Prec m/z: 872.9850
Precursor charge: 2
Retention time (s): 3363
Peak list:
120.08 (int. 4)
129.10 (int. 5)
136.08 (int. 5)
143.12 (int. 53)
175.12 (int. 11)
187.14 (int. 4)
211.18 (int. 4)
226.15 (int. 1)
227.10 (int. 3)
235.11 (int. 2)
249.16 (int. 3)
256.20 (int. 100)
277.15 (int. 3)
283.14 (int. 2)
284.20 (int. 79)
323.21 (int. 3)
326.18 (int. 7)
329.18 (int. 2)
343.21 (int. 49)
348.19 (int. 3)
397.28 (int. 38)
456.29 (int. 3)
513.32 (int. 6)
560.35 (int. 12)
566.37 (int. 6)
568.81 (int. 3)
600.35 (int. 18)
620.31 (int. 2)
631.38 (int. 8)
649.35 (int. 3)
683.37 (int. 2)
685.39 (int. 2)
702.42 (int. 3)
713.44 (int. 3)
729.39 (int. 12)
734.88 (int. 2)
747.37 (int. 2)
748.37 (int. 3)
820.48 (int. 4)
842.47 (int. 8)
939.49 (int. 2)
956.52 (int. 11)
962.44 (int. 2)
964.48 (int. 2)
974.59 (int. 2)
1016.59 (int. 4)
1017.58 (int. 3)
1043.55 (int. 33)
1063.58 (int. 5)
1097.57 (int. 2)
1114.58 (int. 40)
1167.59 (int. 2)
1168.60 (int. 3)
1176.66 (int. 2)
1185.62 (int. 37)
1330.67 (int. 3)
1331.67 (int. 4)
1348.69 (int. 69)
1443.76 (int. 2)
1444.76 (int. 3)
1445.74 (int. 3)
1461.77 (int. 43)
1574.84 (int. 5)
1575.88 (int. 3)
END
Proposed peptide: [Carbamidomethyl]-LLIYAASNLESGIPAR - 0.70 / something else - 0.30
Measured neutral mass: 1743.955 Da
Labelled peaks: y1 (175.12), y3 (343.21), y4 (456.29), y5 (513.32), y6 (600.35), y7 (729.39), y8 (842.47), y9 (956.52), y10 (1043.55), y11 (1114.58), y12 (1185.62), y13 (1348.69), y14 (1461.77), b2 (284.20), b3 (397.28), b4 (560.35), b5 (631.38), b6 (702.42), y3-NH3 (326.18), y9-NH3 (939.49), y11-NH3 (1097.57), y12-NH3 (1168.60), y13-H2O (1330.67), y13-NH3 (1331.67), y14-H2O (1443.76), a1 (143.12), a2 (256.20), internal YA (235.11), internal IY-CO (249.16), internal IY (277.15), internal IYA (348.19), imm. Y (136.08), y14-H2O 13C (1444.76)

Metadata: Sample organism: Homo sapiens. Experimental condition: strain: HEK293T; material: cells; treatment: paclitaxel (mitotic arrest); time: mitosis; medium: DMEM with 10% fetal bovine serum; extract: anti-FLAG immunoprecipitation, in-gel digest. Protease for the digest: trypsin. Fragmentation was carried out by HCD, with Q Exactive HF as the instrument.